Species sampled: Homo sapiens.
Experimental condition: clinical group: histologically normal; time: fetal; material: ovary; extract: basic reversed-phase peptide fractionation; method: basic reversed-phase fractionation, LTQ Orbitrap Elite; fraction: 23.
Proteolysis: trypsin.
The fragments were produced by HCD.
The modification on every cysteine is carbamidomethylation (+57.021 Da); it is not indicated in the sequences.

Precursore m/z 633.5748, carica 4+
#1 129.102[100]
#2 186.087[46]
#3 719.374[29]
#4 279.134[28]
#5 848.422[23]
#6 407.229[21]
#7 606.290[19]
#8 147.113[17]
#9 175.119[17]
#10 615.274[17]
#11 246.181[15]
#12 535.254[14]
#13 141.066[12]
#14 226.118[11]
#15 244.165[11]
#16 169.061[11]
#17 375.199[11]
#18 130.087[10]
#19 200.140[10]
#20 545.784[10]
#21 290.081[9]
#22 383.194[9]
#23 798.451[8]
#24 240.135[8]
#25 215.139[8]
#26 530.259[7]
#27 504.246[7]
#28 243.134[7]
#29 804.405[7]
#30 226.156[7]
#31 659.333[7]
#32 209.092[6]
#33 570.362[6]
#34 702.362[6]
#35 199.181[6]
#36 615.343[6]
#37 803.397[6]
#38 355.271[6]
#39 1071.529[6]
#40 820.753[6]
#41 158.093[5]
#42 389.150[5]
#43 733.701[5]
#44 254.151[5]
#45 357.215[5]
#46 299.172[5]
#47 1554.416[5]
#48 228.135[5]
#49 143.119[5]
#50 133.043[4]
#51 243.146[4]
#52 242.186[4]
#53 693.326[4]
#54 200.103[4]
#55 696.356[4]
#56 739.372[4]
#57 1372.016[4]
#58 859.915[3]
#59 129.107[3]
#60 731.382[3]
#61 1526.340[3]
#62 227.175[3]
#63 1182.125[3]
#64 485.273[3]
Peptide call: ANLEKNKQGLETDNKELACEVK (99%)
Modifications: only the fixed ones
Molecular formula: C105H179N31O39S
Monoisotopic mass: 2530.2697 Da
Backbone bonds with an ion: 13 of 21
Source protein: Myosin-10 (MYH10, P35580)
Residues: 1220-1241
Species: Homo sapiens
Stretches of unproven order: E4-K5, N6-K7, G9-D13, N14-K15, C19-E20
Annotation: y1-H2O 129.102; y1-NH3 130.087; imm C(cam) 133.043; y1 147.113; a2 158.093; b2-NH3 169.061; b2 186.087; y2 246.181; b3 299.172; y3-H2O 357.215; int. CEV 389.150; int. NLEK 485.273; y4 535.254; y9 2+ 545.784; y5 606.290; y17 3+ 659.333; y6-NH3 702.362; y6 719.374; b7 798.451; y14 2+ 803.397; y21 3+ 820.753; y7 848.422